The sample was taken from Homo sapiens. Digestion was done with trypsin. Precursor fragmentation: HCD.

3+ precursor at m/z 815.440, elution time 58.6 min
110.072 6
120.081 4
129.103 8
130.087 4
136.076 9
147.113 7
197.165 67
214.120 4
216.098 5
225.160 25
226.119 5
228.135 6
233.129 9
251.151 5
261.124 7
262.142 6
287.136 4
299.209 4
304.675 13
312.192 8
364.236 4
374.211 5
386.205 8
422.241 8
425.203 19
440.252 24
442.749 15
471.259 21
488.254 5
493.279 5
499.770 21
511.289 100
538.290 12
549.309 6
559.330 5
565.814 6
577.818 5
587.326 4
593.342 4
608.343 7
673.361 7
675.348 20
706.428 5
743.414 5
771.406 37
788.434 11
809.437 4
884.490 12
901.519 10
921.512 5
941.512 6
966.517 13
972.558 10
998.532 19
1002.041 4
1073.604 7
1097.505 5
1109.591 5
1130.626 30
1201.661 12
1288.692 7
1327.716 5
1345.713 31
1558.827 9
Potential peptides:
1. [+42.0106]-AISQAPYLGGVGSAGTALLHIYDK [confident, 99%]
PTMs: acetylation on the N-terminus
Theoretical neutral mass: 2443.2747 Da
Protein: von Willebrand factor A domain-containing protein 2 (VWA2, Q5GFL6)
Location: 597-620
Order not fixed by the main ion series: A1-I2, S3-Q4, P6-L8, G9-V11
Explained peaks:
mz,ion
110.072,H immonium
129.103,y1-H2O
130.087,y1-NH3
136.076,Y immonium
147.113,y1
214.120,internal GGV
216.098,internal SQ
228.135,internal LGG
233.129,internal PY-CO
251.151,internal LH
261.124,internal PY
262.142,y2
287.136,internal SQA
364.236,internal LLH
374.211,internal PYL
386.205,y6-NH3(2+)
425.203,y3
442.749,y7-NH3(2+)
488.254,internal PYLGG
538.290,y4
565.814,y10(2+)
673.361,y13(2+)
675.348,y5
771.406,y6-NH3
788.434,y6
809.437,precursor-H2O(3+)
884.490,y7-NH3
901.519,y7
966.517,y19(2+)
972.558,y8
1002.041,y20(2+)
1073.604,y9
1109.591,y22(2+)
1130.626,y10
1201.661,y11
1288.692,y12
1327.716,y13-H2O
1345.713,y13
1558.827,y16